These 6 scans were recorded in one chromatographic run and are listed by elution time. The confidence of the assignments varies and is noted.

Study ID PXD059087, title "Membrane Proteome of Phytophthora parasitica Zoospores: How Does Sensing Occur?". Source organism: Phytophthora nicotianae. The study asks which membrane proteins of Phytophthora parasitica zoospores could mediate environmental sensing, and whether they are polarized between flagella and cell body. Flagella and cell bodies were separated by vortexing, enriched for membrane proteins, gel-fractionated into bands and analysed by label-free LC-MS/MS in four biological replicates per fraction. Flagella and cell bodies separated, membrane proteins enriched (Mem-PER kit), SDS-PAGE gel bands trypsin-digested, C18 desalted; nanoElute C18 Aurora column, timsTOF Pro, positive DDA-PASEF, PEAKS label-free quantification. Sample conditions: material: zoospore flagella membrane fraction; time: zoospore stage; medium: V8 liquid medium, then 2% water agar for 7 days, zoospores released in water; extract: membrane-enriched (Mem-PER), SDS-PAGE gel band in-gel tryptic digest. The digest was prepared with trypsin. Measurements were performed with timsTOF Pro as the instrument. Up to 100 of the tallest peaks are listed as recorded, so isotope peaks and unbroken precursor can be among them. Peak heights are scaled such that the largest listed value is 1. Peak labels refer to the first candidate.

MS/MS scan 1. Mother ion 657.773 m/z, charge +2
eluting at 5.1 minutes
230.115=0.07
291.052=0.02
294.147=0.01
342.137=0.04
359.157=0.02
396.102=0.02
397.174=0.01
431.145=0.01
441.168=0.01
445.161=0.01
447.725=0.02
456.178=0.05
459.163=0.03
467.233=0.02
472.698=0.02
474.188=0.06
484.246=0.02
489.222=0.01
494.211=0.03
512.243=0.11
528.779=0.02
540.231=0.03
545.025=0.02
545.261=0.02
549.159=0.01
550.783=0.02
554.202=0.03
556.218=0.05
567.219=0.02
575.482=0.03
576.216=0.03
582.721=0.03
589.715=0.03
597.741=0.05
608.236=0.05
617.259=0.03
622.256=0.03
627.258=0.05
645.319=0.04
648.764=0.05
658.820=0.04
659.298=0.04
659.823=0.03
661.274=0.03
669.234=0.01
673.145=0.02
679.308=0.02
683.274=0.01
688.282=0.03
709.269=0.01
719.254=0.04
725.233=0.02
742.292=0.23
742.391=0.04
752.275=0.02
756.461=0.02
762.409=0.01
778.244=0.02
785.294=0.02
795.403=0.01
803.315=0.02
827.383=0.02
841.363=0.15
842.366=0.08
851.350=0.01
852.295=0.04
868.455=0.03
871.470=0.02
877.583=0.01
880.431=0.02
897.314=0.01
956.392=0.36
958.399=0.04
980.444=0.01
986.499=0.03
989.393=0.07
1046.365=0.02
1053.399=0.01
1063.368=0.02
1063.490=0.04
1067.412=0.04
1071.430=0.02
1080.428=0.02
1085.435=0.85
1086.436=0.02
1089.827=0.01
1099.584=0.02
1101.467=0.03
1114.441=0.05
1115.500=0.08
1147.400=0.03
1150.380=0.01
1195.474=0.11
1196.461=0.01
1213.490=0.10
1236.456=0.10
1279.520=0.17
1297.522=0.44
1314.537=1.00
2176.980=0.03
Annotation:
m/z 512.24: y4
m/z 627.26: y5
m/z 742.29: y6
m/z 841.36: y7
m/z 956.39: y8
m/z 1085.44: y9
m/z 1213.49: y10
m/z 230.12: b2
m/z 359.16: b3
m/z 474.19: b4
m/z 688.28: b6
m/z 803.32: b7
m/z 1067.41: y9-H2O
m/z 1195.47: y10-H2O
m/z 1196.46: y10-NH3
m/z 342.14: b3-NH3
m/z 456.18: b4-H2O
m/z 785.29: b7-H2O
m/z 648.76: precursor-H2O++
m/z 1314.54: precursor
m/z 445.16: internal-DVDD
m/z 842.37: y7 M+1
m/z 1086.44: y9 M+1
Best match: TQEDVDDYDSK [very strong, 99%]
Elemental formula: C53H79N13O26
Measured neutral mass: 1313.531 Da
Residues the ladder does not order: Y8-K11

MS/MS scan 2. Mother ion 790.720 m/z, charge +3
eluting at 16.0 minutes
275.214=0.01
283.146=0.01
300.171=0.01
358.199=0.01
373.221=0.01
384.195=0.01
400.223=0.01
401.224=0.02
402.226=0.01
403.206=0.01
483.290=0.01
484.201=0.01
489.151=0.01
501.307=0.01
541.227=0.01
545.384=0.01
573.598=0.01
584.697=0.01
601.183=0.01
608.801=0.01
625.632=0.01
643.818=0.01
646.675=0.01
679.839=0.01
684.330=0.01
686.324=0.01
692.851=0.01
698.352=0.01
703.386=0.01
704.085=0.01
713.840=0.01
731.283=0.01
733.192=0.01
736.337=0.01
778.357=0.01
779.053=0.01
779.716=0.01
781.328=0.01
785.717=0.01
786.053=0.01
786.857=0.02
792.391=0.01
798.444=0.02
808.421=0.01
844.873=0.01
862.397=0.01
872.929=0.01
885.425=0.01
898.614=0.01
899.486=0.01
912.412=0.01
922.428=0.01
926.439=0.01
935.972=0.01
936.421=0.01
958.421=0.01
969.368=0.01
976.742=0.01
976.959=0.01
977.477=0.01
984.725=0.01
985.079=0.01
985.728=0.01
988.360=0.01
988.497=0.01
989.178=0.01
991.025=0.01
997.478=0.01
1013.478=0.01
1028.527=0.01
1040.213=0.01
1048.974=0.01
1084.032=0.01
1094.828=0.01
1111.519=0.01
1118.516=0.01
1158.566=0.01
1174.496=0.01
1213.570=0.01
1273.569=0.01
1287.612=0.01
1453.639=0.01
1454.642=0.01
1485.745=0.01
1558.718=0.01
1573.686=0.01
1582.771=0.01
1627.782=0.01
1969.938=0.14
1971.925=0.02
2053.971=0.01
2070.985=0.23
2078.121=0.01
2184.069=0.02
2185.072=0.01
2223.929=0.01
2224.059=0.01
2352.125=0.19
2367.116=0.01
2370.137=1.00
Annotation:
m/z 275.21: y2
m/z 501.31: y4
m/z 798.44: y7
m/z 899.49: y8
m/z 1028.53: y9
m/z 643.82: y11++
m/z 1485.75: y13
m/z 1969.94: y17
m/z 2070.99: y18
m/z 2184.07: y19
m/z 300.17: b2
m/z 401.22: b3
m/z 1213.57: b10
m/z 736.34: b12++
m/z 786.86: b13++
m/z 2224.06: b19
m/z 483.29: y4-H2O
m/z 976.96: y17-NH3++
m/z 2053.97: y18-NH3
m/z 1084.03: y19-NH3++
m/z 1453.64: b12-H2O
m/z 778.36: b13-NH3++
m/z 862.40: b15-NH3++
m/z 926.44: b16-H2O++
m/z 373.22: a3
m/z 2370.14: precursor
m/z 402.23: b3 M+1
m/z 1454.64: b12-H2O M+1
m/z 2185.07: y19 M+1
Best match: WLTPEEEKAEEETPAEPEKK [weak, 60%]
Measured neutral mass: 2369.138 Da

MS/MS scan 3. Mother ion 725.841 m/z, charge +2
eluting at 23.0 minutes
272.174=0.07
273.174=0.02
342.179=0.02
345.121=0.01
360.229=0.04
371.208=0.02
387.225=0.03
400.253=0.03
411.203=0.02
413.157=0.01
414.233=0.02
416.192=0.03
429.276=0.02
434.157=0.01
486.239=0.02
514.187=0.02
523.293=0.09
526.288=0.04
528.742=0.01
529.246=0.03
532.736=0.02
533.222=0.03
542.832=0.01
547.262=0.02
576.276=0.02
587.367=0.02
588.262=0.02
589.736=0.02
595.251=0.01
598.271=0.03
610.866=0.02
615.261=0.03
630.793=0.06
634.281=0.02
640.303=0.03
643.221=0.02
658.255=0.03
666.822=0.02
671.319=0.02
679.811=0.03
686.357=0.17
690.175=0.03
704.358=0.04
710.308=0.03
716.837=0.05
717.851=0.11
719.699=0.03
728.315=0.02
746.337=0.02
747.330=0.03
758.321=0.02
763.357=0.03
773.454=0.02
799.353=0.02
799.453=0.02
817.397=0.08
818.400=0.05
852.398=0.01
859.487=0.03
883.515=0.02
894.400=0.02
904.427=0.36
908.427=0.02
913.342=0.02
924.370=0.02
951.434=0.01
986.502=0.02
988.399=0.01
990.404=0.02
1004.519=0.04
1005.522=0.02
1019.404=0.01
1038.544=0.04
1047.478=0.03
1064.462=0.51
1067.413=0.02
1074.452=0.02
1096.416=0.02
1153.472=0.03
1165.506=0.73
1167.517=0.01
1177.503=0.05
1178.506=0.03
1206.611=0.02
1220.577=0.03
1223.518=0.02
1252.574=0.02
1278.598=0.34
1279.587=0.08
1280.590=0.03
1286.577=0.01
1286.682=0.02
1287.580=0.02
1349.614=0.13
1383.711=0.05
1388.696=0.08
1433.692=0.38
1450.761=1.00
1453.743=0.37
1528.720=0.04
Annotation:
m/z 360.23: y3
m/z 523.29: y4
m/z 686.36: y5
m/z 817.40: y6
m/z 904.43: y7
m/z 1064.46: y8
m/z 532.74: y8++
m/z 1165.51: y9
m/z 1278.60: y10
m/z 1349.61: y11
m/z 387.23: b4
m/z 547.26: b5
m/z 634.28: b6
m/z 630.79: y10-H2O++
m/z 529.25: b5-H2O
m/z 747.33: b7-H2O
m/z 1286.58: b11-H2O
m/z 716.84: precursor-H2O++
m/z 818.40: y6 M+1
m/z 1287.58: b11-H2O M+1
Best match: TALTC[Carbamidomethyl]SMYYNVK [very strong, 99%]
Elemental formula: C63H99N15O20S2
Measured neutral mass: 1449.667 Da
Residues the ladder does not order: N10-K12

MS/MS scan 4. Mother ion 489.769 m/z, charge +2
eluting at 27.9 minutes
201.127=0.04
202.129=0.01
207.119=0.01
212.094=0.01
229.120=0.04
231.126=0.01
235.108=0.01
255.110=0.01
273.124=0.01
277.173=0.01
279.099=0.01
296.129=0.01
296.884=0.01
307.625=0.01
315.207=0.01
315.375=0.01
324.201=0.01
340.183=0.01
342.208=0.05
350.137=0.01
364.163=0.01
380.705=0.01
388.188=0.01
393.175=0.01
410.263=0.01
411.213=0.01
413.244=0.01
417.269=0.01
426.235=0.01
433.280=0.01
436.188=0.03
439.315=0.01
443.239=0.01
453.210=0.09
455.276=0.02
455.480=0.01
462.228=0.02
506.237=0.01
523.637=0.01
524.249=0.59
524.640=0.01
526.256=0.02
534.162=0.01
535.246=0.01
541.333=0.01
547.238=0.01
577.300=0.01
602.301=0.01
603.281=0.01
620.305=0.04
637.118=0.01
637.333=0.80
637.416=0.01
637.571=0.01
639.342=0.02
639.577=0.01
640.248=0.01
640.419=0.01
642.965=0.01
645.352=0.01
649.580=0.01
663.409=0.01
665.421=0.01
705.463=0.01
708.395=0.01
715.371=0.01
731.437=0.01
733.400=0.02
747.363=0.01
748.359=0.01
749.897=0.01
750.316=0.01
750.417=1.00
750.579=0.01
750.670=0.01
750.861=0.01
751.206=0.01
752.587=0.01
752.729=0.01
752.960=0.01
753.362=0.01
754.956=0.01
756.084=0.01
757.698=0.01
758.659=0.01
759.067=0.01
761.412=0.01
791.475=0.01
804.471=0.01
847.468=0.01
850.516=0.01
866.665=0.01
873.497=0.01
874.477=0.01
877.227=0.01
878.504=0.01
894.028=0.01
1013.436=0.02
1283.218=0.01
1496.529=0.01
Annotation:
m/z 453.21: y3
m/z 524.25: y4
m/z 637.33: y5
m/z 750.42: y6
m/z 229.12: b2
m/z 342.21: b3
m/z 273.12: y2-NH3
m/z 436.19: y3-NH3
m/z 506.24: y4-H2O
m/z 620.31: y5-NH3
m/z 733.40: y6-NH3
m/z 201.13: a2
m/z 235.11: internal-AY
m/z 279.10: internal-YD
m/z 350.14: internal-AYD
m/z 202.13: a2 M+1
Best match: DILLAYDR [very strong, 99%]
Elemental formula: C44H71N11O14
Measured neutral mass: 977.523 Da
Residues the ladder does not order: D1-I2, Y6-R8

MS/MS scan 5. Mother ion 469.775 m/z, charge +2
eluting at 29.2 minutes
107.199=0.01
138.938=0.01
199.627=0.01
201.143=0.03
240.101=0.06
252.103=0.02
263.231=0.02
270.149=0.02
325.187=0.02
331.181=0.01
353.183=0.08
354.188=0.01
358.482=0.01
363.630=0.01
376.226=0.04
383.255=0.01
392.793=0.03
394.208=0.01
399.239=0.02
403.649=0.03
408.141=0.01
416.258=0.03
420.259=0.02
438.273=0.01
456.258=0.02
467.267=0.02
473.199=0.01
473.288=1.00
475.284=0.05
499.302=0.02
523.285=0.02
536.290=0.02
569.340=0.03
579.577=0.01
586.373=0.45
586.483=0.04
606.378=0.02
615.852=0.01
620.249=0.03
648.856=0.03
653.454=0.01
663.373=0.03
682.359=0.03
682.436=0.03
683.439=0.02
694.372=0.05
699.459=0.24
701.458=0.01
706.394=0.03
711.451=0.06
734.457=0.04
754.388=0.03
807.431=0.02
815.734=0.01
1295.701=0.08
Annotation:
m/z 416.26: y3
m/z 473.29: y4
m/z 586.37: y5
m/z 699.46: y6
m/z 240.10: b2
m/z 353.18: b3
m/z 523.29: b5
m/z 399.24: y3-NH3
m/z 456.26: y4-NH3
m/z 569.34: y5-NH3
m/z 682.44: y6-NH3
m/z 325.19: a3
m/z 354.19: b3 M+1
m/z 683.44: y6-NH3 M+1
Best match: [Gln->pyro-Glu]-QQLIGLQR [very strong, 99%]
Elemental formula: C41H71N13O12
Measured neutral mass: 937.535 Da
Residues the ladder does not order: Q1-Q2, L6-R8

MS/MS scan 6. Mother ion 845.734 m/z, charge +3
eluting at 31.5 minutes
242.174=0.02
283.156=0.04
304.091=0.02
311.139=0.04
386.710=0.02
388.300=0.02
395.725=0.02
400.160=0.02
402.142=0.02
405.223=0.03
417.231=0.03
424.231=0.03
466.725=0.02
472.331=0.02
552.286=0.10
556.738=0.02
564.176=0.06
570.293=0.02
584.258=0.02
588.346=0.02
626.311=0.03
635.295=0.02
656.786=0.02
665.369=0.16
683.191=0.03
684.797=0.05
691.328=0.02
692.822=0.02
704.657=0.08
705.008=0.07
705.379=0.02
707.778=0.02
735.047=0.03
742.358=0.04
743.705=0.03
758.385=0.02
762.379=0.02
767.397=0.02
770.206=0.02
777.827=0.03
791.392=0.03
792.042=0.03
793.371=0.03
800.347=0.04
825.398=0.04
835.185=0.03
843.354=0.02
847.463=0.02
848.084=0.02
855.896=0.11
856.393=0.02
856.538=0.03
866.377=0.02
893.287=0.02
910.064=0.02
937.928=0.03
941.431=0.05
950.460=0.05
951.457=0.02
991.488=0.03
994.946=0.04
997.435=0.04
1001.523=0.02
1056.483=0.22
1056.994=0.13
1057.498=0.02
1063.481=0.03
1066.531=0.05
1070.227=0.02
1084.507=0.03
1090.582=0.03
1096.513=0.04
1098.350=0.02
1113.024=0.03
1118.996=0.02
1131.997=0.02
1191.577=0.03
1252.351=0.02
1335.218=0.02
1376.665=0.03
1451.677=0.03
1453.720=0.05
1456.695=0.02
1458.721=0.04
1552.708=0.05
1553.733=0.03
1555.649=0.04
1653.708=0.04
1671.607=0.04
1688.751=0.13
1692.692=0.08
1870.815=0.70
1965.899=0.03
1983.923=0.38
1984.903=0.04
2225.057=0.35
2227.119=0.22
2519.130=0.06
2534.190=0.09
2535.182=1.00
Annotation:
m/z 395.73: y7++
m/z 950.46: y8
m/z 1451.68: y12
m/z 1552.71: y13
m/z 855.90: y15++
m/z 1870.82: y16
m/z 1983.92: y17
m/z 1056.48: y18++
m/z 704.66: y18+++
m/z 2225.06: y19
m/z 1113.02: y19++
m/z 742.36: y19+++
m/z 311.14: b2
m/z 424.23: b3
m/z 552.29: b4
m/z 665.37: b5
m/z 825.40: b6
m/z 1084.51: b9
m/z 386.71: y7-H2O++
m/z 466.73: y8-H2O++
m/z 1965.90: y17-H2O
m/z 2535.18: precursor
m/z 856.39: y15++ M+1
m/z 951.46: y8 M+1
m/z 1056.99: y18++ M+1
m/z 1057.50: y18++ M+2
Best match: YFIQLC[Carbamidomethyl]GTTPC[Carbamidomethyl]MIC[Carbamidomethyl]GSEEIKK [strong, 90%]
Elemental formula: C109H175N27O34S4
Measured neutral mass: 2534.180 Da
Residues the ladder does not order: Y1-F2, G7-T8, P10-I13, G15-K21